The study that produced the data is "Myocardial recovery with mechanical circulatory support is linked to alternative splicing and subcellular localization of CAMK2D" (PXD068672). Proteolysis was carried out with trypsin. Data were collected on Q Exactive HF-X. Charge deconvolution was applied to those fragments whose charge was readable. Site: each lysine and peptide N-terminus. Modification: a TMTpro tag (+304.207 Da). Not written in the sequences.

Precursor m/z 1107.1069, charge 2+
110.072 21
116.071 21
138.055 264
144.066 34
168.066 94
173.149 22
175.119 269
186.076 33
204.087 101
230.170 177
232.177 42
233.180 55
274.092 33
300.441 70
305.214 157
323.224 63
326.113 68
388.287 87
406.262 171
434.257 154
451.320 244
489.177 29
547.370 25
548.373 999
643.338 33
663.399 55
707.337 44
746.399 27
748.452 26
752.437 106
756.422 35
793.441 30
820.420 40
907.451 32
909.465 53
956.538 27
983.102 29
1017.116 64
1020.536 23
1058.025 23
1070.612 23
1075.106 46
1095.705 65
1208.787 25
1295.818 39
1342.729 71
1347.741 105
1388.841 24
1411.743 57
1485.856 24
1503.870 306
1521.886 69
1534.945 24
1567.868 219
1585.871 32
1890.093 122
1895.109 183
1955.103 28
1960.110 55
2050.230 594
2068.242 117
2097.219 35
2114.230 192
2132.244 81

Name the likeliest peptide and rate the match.
EM(+15.99)GS(+79.97)LSIKDPK
Probability correct: 98%

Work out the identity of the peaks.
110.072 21 ?
116.071 21 ?
138.055 264 ?
144.066 34 ?
168.066 94 ?
173.149 22 ?
175.119 269 ?
186.076 33 ?
204.087 101 ?
230.170 177 ?
232.177 42 ?
233.180 55 ?
274.092 33 ?
300.441 70 ?
305.214 157 intact tag
323.224 63 ?
326.113 68 ?
388.287 87 ?
406.262 171 a1
434.257 154 b1
451.320 244 y1
489.177 29 ?
547.370 25 ?
548.373 999 y2
643.338 33 ?
663.399 55 y3
707.337 44 b4-H3PO4
746.399 27 ?
748.452 26 internal SIKD
752.437 106 ?
756.422 35 ?
793.441 30 ?
820.420 40 b5-H3PO4
907.451 32 b6-H3PO4
909.465 53 ?
956.538 27 ?
983.102 29 ?
1017.116 64 ?
1020.536 23 b7-H3PO4
1058.025 23 ?
1070.612 23 ?
1075.106 46 precursor-CH4SO++
1095.705 65 y4
1208.787 25 y5
1295.818 39 y6
1342.729 71 ?
1347.741 105 ?
1388.841 24 ?
1411.743 57 ?
1485.856 24 ?
1503.870 306 ?
1521.886 69 ?
1534.945 24 y9-H3PO4
1567.868 219 b9-H3PO4
1585.871 32 ?
1890.093 122 ?
1895.109 183 ?
1955.103 28 ?
1960.110 55 ?
2050.230 594 ?
2068.242 117 ?
2097.219 35 ?
2114.230 192 ?
2132.244 81 ?

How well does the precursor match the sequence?
Calculated m/z: 1107.1071; error: -0.2 ppm.